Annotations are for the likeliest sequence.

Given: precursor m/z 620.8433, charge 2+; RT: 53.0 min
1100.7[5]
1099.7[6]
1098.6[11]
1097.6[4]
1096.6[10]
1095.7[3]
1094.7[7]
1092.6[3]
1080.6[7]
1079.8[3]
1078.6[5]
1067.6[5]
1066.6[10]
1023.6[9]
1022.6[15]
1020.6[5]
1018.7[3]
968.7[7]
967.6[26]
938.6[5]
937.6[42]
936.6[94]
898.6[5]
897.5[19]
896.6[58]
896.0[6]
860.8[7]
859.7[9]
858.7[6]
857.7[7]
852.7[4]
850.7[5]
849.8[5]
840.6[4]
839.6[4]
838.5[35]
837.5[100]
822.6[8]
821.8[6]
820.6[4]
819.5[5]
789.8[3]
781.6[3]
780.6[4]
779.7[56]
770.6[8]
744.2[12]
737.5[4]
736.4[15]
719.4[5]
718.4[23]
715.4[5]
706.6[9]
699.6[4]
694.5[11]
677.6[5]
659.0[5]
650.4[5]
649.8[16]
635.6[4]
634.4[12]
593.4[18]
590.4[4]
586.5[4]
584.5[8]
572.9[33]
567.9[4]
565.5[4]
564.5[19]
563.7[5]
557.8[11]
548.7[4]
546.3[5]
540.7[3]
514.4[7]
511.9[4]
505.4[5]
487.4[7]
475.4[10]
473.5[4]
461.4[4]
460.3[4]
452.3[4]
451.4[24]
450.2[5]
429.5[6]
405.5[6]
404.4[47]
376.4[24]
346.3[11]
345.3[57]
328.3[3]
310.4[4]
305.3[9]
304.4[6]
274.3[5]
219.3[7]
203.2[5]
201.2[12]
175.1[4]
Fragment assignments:
| m/z | ion |
|---|---|
| 274.3 | y2 |
| 345.3 | y3 |
| 460.3 | y4 |
| 736.4 | y6 |
| 837.5 | y7 |
| 404.4 | b1 |
| 505.4 | b2 |
| 634.4 | b3 |
| 896.6 | b5 |
| 967.6 | b6 |
| 1066.6 | b7 |
| 328.3 | y3-17 |
| 590.4 | y5-17 |
| 718.4 | y6-18 |
| 819.5 | y7-18 |
| 487.4 | b2-18 |
| 376.4 | a1 |
| 405.5 | b1 13C |
| 635.6 | b3 13C |
| 737.5 | y6 13C |
| 838.5 | y7 13C |
| 897.5 | b5 13C |
| 968.7 | b6 13C |
| 1067.6 | b7 13C |
Assignment: (itraq8)-VTEFDAVR (secure)
Mods: an iTRAQ 8-plex tag on the N-terminus
Theoretical neutral mass: 1239.6766 Da
Mass error: -3.7 ppm
Explained intensity: 41%
Backbone bonds with an ion: 7 of 7
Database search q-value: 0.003
Observed mass: 1239.672 Da

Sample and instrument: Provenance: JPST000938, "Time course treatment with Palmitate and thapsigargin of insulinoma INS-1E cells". The sample analysed here came from Rattus rattus. Recorded for this sample: material: INS-1E insulinoma cells; strain: INS-1E. Enzymatic digestion was performed using trypsin. MS/MS on LTQ Orbitrap Velos, fragmentation by CID. The fragment scans are low resolution (about ±0.5 m/z).